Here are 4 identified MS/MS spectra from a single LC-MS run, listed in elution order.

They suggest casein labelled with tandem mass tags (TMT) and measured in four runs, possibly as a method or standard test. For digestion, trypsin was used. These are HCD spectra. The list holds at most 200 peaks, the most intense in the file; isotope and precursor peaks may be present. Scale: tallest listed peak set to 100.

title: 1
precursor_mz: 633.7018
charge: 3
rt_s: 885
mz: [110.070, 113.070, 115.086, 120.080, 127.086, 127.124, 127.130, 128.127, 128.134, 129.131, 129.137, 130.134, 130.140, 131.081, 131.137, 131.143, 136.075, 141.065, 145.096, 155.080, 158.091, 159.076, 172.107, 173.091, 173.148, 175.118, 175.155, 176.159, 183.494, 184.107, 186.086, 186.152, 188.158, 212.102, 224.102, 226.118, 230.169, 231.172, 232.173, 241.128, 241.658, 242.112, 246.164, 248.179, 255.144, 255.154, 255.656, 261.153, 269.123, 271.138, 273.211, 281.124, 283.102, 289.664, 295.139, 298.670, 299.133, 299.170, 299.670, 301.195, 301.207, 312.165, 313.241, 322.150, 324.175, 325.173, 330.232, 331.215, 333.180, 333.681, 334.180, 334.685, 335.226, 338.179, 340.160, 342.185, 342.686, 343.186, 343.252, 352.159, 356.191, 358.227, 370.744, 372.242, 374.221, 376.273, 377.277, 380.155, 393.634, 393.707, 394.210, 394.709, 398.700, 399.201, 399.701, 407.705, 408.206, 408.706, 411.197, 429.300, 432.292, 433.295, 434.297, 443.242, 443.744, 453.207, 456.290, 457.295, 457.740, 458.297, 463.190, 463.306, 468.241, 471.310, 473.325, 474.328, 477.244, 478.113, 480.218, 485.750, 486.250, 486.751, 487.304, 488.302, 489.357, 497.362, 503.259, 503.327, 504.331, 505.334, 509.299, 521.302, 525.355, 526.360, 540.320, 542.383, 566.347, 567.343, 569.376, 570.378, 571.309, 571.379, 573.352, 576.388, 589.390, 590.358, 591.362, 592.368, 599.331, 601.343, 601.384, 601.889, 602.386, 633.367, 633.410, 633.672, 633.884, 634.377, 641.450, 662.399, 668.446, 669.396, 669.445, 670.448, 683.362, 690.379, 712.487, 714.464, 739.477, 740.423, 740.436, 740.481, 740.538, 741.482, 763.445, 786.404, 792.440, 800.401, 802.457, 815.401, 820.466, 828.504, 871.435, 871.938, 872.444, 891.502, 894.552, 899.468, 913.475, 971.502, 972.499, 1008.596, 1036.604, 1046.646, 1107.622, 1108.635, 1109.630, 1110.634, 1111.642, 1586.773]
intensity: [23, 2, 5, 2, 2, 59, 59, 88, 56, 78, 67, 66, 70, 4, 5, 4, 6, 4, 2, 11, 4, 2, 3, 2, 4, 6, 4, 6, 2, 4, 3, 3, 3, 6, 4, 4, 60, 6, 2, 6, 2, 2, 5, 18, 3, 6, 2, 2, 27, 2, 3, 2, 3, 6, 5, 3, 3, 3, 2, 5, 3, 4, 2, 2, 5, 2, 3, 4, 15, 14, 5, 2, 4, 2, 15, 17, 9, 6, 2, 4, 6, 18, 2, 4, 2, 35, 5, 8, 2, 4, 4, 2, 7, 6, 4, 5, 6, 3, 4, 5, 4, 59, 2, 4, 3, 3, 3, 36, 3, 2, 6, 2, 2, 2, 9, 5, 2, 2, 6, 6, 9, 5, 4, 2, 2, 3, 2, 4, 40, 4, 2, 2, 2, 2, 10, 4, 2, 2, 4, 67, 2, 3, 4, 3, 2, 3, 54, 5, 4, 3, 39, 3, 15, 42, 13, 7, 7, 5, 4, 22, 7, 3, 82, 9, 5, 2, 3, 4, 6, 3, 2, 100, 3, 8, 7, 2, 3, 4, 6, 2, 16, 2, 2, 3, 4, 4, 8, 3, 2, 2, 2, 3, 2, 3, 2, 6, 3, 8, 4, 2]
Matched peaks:
376.273: y1 +K(tmt)
433.295: y2 +G
504.331: y3 +A
591.362: y4 +S
662.399: y5 +A
763.445: y6 +T
820.466: y7 +G
891.502: y8 +A
358.227: b1 +(tmt)-Q
457.295: b2 +V
570.378: b3 +L
669.445: b4 +V
740.481: b5 +A
894.552: b7 +PG
1008.596: b8 +N
487.304: y3-NH3
573.352: y4-H2O
802.457: y7-H2O
571.309: y11-H2O++
330.232: a1
429.300: a2
542.383: a3
641.450: a4
712.487: a5
127.086: internal PG-CO
131.081: internal GT-CO
141.065: internal GT-H2O
145.096: internal TA-CO
155.080: internal PG
158.091: internal NA-CO
159.076: internal GT
173.091: internal TA
186.086: internal NA
226.118: internal APG
269.123: internal PGN
340.160: internal APGN
230.169: intact tag
127.124: reporter ion
127.130: reporter ion
128.127: reporter ion
128.134: reporter ion
129.131: reporter ion
129.137: reporter ion
130.134: reporter ion
130.140: reporter ion
131.137: reporter ion
131.143: reporter ion
231.172: intact tag 13C
232.173: intact tag 13C2
377.277: y1 13C
434.297: y2 13C
458.297: b2 13C
505.334: y3 13C
571.379: b3 13C
592.368: y4 13C
670.448: b4 13C
741.482: b5 13C
Assignment: (tmt)-QVLVAPGNAGTASAGK(tmt)
Estimated probability: 99%
Formula: C77[13C]8H145N21[15N]2O25; Calculated mass: 1898.0991 Da; Mass error: -8.2 ppm; Explained intensity: 66%; Observed mass: 1898.084 Da

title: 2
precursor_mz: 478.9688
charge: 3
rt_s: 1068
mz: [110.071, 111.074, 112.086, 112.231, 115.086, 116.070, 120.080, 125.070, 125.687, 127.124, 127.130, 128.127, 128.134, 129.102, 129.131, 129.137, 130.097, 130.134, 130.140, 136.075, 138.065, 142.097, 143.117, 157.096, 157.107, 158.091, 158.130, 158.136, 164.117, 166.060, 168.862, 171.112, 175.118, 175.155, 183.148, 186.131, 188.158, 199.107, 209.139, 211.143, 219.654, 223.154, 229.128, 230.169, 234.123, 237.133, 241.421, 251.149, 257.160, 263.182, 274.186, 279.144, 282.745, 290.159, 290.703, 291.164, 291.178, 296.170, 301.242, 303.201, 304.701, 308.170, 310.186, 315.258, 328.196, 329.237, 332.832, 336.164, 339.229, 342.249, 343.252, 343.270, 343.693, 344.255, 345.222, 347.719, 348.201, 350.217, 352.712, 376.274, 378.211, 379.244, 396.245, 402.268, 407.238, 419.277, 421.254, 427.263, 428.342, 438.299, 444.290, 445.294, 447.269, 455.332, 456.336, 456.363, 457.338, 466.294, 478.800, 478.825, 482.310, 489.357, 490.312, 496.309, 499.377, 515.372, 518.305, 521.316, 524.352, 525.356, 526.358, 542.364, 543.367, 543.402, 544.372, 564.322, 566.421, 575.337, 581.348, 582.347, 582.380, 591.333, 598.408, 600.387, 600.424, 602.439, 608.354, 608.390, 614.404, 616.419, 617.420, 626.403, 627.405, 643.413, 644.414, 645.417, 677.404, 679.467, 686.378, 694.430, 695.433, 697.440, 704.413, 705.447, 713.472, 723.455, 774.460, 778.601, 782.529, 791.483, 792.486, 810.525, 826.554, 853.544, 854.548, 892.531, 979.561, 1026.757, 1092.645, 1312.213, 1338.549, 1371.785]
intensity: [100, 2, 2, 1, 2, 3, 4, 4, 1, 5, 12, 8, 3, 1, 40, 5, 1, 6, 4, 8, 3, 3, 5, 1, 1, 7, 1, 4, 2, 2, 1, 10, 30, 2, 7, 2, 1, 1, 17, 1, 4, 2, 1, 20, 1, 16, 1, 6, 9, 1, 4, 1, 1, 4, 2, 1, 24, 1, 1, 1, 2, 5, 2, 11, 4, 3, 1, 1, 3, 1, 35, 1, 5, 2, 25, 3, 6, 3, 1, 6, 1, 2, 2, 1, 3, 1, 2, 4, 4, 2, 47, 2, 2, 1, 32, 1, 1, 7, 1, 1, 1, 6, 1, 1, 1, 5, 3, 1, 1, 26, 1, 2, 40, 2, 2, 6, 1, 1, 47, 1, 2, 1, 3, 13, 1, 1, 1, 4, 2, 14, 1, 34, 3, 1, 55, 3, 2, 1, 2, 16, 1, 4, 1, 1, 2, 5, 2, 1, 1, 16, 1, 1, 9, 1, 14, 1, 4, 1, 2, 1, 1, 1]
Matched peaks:
175.118: y1 +R
274.186: y2 +V
345.222: y3 +A
444.290: y4 +V
581.348: y5 +H
291.178: y5++
694.430: y6 +L
347.719: y6++
791.483: y7 +P
396.245: y7++
892.531: y8 +T
979.561: y9 +S
1092.645: y10 +L
343.252: b1 +(tmt)-L
456.336: b2 +L
543.367: b3 +S
644.414: b4 +T
854.548: b6 +PL
496.309: b7++ +H
157.107: y1-H2O
158.091: y1-NH3
257.160: y2-NH3
328.196: y3-NH3
427.263: y4-NH3
564.322: y5-NH3
677.404: y6-NH3
774.460: y7-NH3
525.356: b3-H2O
626.403: b4-H2O
723.455: b5-H2O
315.258: a1
428.342: a2
515.372: a3
616.419: a4
826.554: a6
143.117: internal VA-CO
171.112: internal VA
183.148: internal PL-CO
199.107: internal TP
209.139: internal HV-CO
211.143: internal PL
223.154: internal LH-CO
237.133: internal HV
251.149: internal LH
308.170: internal HVA
348.201: internal PLH
350.217: internal LHV
407.238: internal HVAV
421.254: internal LHVA
447.269: internal PLHV
518.305: internal PLHVA
110.071: H immonium
112.086: R-NH3 immonium
230.169: intact tag
127.124: reporter ion
127.130: reporter ion
128.127: reporter ion
128.134: reporter ion
129.131: reporter ion
129.137: reporter ion
130.134: reporter ion
130.140: reporter ion
111.074: H immonium 13C
344.255: b1 13C
445.294: y4 13C
457.338: b2 13C
526.358: b3-H2O 13C
544.372: b3 13C
582.347: y5 13C
617.420: a4 13C
627.405: b4-H2O 13C
645.417: b4 13C
695.433: y6 13C
792.486: y7 13C
Assignment: (tmt)-LLSTPLHVAVR
Estimated probability: 99%
Formula: C63[13C]4H116N17[15N]O16; Calculated mass: 1433.8921 Da; Mass error: -5.3 ppm; Explained intensity: 83%; Observed mass: 1433.885 Da

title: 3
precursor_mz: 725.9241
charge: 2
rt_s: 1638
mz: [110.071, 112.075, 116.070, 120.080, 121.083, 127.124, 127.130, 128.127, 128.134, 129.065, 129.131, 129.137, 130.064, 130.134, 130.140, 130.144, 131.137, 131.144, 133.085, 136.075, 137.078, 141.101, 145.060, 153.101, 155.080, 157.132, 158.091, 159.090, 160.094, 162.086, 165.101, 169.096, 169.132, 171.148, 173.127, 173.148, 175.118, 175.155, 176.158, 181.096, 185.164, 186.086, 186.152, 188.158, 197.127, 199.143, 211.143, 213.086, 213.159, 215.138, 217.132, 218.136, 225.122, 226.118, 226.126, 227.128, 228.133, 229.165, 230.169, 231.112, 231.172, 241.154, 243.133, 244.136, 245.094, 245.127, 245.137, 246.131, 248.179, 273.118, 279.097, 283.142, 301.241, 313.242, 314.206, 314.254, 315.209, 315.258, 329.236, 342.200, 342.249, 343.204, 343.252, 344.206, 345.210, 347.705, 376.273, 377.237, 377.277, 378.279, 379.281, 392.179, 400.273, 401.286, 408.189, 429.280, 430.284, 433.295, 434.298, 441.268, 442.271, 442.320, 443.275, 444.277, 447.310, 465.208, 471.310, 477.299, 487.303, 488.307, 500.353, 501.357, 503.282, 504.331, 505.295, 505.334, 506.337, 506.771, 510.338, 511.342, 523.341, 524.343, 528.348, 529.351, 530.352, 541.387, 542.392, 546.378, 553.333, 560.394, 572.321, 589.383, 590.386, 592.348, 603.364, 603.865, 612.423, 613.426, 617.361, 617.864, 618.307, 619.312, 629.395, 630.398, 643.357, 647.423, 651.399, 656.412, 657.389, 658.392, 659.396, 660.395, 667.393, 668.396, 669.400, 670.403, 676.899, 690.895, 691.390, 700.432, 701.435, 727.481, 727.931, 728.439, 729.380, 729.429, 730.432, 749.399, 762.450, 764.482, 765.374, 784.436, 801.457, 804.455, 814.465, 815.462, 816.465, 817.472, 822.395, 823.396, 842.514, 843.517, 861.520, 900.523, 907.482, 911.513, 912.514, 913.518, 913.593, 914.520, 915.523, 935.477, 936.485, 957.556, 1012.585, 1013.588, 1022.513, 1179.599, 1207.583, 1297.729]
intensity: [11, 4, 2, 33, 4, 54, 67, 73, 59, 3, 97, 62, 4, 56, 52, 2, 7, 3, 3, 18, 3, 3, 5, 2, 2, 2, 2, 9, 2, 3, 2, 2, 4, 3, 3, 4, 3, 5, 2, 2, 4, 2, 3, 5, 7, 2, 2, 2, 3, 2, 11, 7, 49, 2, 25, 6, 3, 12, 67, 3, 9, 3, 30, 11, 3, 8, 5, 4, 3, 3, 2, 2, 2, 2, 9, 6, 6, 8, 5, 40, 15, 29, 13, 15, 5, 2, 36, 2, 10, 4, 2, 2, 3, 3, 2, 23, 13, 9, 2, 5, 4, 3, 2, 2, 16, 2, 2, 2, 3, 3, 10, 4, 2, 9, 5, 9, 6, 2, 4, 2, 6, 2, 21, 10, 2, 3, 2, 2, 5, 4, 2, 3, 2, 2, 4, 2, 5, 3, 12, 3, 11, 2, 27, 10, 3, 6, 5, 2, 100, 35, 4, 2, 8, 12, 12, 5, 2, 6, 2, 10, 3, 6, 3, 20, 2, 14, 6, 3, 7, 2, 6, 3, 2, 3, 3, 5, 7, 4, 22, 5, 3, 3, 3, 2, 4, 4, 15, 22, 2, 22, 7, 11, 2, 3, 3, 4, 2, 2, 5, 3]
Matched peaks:
376.273: y1 +K(tmt)
504.331: y2 +Q
667.393: y3 +Y
814.465: y4 +F
911.513: y5 +P
243.133: b2 +(ac)-SL
342.200: b3 +V
441.268: b4 +V
487.303: y2-NH3
225.122: b2-H2O
215.138: a2
314.206: a3
408.189: internal PFY
120.080: F immonium
136.075: Y immonium
230.169: intact tag
127.124: reporter ion
127.130: reporter ion
128.127: reporter ion
128.134: reporter ion
129.131: reporter ion
129.137: reporter ion
130.134: reporter ion
130.140: reporter ion
130.144: reporter ion
131.137: reporter ion
131.144: reporter ion
121.083: F immonium 13C
137.078: Y immonium 13C
231.172: intact tag 13C
244.136: b2 13C
245.137: b2 13C2
377.277: y1 13C
378.279: y1 13C2
379.281: y1 13C3
Assignment: (ac)-SLVVVPFYQK(tmt)
Estimated probability: 99%
Formula: C68[13C]4H112N13[15N]O17; Calculated mass: 1449.8434 Da; Mass error: -6.7 ppm; Explained intensity: 46%; Observed mass: 1449.834 Da

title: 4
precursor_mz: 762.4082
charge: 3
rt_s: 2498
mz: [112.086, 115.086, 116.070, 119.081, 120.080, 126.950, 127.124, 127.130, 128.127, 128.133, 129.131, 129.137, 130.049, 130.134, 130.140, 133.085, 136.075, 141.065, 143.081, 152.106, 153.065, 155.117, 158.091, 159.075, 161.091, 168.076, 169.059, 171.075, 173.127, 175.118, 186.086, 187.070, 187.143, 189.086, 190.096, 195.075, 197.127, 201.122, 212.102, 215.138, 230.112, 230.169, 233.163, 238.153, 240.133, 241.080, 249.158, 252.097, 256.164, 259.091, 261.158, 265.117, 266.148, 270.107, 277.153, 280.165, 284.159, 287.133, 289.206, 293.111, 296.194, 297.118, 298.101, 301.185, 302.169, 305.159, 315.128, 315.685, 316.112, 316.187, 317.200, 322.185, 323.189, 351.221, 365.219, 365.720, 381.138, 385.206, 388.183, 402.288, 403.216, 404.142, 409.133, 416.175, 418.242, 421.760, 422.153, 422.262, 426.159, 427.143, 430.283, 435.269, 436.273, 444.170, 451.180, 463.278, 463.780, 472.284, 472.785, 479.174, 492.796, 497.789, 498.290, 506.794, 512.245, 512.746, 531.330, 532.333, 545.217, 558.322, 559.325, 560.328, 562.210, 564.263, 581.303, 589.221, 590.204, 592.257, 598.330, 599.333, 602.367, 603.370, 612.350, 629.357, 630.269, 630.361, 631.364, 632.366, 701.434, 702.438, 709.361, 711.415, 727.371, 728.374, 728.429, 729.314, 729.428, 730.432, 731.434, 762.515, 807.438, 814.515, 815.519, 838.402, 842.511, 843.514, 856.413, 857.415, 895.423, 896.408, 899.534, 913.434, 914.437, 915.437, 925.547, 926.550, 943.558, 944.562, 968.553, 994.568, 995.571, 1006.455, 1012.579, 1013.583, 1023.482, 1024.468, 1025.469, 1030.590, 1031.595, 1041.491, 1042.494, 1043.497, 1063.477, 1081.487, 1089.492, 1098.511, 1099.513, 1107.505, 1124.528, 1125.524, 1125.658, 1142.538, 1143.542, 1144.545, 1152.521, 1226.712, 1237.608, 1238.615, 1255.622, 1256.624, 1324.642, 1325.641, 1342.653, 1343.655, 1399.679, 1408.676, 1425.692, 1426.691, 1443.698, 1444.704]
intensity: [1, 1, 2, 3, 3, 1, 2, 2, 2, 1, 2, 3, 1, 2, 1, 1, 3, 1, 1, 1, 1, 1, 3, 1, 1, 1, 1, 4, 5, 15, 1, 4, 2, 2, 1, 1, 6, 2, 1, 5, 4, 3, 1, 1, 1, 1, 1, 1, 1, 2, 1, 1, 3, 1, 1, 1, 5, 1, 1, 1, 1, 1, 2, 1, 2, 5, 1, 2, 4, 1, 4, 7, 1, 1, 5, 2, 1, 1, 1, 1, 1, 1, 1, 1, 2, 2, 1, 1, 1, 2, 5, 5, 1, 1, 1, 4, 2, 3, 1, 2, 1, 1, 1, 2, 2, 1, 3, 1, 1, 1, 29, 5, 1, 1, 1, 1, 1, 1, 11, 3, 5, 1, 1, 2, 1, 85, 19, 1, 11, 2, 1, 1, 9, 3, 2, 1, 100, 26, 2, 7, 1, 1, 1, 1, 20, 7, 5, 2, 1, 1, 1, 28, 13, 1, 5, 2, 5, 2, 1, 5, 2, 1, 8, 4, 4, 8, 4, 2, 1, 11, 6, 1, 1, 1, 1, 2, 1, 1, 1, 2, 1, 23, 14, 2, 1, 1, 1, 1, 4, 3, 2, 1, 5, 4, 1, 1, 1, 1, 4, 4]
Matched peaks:
175.118: y1 +R
322.185: y2 +F
435.269: y3 +L
598.330: y4 +Y
727.371: y5 +E
856.413: y6 +E
913.434: y7 +G
1041.491: y8 +Q
1142.538: y9 +T
1255.622: y10 +L
1342.653: y11 +S
1443.698: y12 +T
317.200: b1 +(tmt)-S
430.283: b2 +L
559.325: b3 +E
630.361: b4 +A
729.428: b5 +V
842.511: b6 +I
943.558: b7 +T
1030.590: b8 +S
158.091: y1-NH3
305.159: y2-NH3
418.242: y3-NH3
581.303: y4-NH3
709.361: y5-H2O
838.402: y6-H2O
895.423: y7-H2O
896.408: y7-NH3
1023.482: y8-H2O
1024.468: y8-NH3
512.245: y8-H2O++
1124.528: y9-H2O
1237.608: y10-H2O
1324.642: y11-H2O
1425.692: y12-H2O
612.350: b4-H2O
711.415: b5-H2O
925.547: b7-H2O
1012.579: b8-H2O
1125.658: b9-H2O
1226.712: b10-H2O
289.206: a1
402.288: a2
531.330: a3
602.367: a4
701.434: a5
814.515: a6
159.075: internal GE-CO
161.091: internal TS-CO
169.059: internal GE-H2O
171.075: internal TS-H2O
173.127: internal SL-CO
186.086: internal QG
187.070: internal GE
187.143: internal IT-CO
189.086: internal TS
197.127: internal IT-H2O
201.122: internal SL
212.102: internal TQ-H2O
215.138: internal IT
230.112: internal TQ
233.163: internal LF-CO
241.080: internal EE-H2O
249.158: internal YL-CO
259.091: internal EE
261.158: internal LF
265.117: internal EY-CO
277.153: internal YL
284.159: internal ITS-H2O
287.133: internal TQG
293.111: internal EY
297.118: internal QGE-H2O
298.101: internal GEE-H2O
302.169: internal ITS
315.128: internal QGE
316.112: internal GEE
403.216: internal TSLT
404.142: internal EEY-H2O
416.175: internal TQGE
422.153: internal EEY
444.170: internal QGEE
479.174: internal GEEY
112.086: R-NH3 immonium
120.080: F immonium
136.075: Y immonium
230.169: intact tag
127.124: reporter ion
127.130: reporter ion
128.127: reporter ion
128.133: reporter ion
129.131: reporter ion
129.137: reporter ion
130.134: reporter ion
130.140: reporter ion
323.189: y2 13C
436.273: y3 13C
512.746: y8-H2O++ 13C
532.333: a3 13C
560.328: b3 13C
599.333: y4 13C
603.370: a4 13C
631.364: b4 13C
632.366: b4 13C2
702.438: a5 13C
728.374: y5 13C
730.432: b5 13C
731.434: b5 13C2
815.519: a6 13C
843.514: b6 13C
857.415: y6 13C
914.437: y7 13C
915.437: y7 13C2
926.550: b7-H2O 13C
944.562: b7 13C
1013.583: b8-H2O 13C
1025.469: y8-NH3 13C
1031.595: b8 13C
1042.494: y8 13C
1043.497: y8 13C2
1125.524: y9-H2O 13C
1143.542: y9 13C
1144.545: y9 13C2
1238.615: y10-H2O 13C
1256.624: y10 13C
1325.641: y11-H2O 13C
1343.655: y11 13C
1426.691: y12-H2O 13C
1444.704: y12 13C
Assignment: (tmt)-SLEAVITSLTQGEEYLFR
Estimated probability: 99%
Formula: C100[13C]4H166N23[15N]O33; Calculated mass: 2284.2154 Da; Mass error: -5.5 ppm; Explained intensity: 87%; Observed mass: 2284.203 Da